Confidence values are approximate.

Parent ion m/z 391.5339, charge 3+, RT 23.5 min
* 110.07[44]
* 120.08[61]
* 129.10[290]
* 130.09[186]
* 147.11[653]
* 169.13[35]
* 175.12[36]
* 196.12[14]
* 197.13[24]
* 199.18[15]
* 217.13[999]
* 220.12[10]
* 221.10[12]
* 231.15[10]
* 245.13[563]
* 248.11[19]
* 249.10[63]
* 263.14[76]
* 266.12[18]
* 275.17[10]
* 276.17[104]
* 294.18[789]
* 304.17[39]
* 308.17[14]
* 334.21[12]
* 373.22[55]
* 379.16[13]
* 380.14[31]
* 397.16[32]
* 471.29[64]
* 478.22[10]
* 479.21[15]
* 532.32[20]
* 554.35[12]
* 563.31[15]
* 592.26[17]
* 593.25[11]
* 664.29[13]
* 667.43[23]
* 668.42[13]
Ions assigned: 110.07 [imm(H)]; 120.08 [imm(F)]; 129.10 [y(1)-H2O]; 130.09 [y(1)-NH3]; 147.11 [y(1)]; 196.12 [y(3)++]; 217.13 [int(PF-CO)]; 245.13 [int(PF)]; 248.11 [b(2)-H2O]; 249.10 [b(2)-NH3]; 266.12 [b(2)]; 276.17 [y(2)-H2O]; 294.18 [y(2)]; 373.22 [y(3)-H2O]; 379.16 [b(3)-H2O]; 380.14 [b(3)-NH3]; 397.16 [b(3)]; 478.22 [b(4)-H2O]; 479.21 [b(4)-NH3]; 563.31 [y(5)]; 592.26 [b(5)-H2O]; 593.25 [b(5)-NH3]; 664.29 [b(6)-NH3]
Interpretation: QHMVNATPFK
ID confidence: confident, 99%
Monoisotopic mass: 1171.5808 Da
Error: -0.8 ppm
Matched intensity: 90%
Backbone bonds with an ion: 6 of 9
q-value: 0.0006
Source protein: Interferon-stimulated 20 kDa exonuclease-like 2 (ISG20L2, Q9H9L3)
Location: 235-244
Taxon: Homo sapiens
Measured neutral mass: 1171.580 Da

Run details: The sample was prepared from Homo sapiens. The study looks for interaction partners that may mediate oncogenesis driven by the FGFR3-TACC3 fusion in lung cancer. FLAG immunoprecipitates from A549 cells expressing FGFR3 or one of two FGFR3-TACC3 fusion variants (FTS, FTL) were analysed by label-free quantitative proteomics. Experimental condition: strain: A549; material: cell lysate immunoprecipitate; genotype: FGFR3 overexpression; extract: anti-FLAG immunoprecipitation. Protease used: trypsin. The instrument in this experiment was Orbitrap Exploris 480; ions were fragmented by HCD.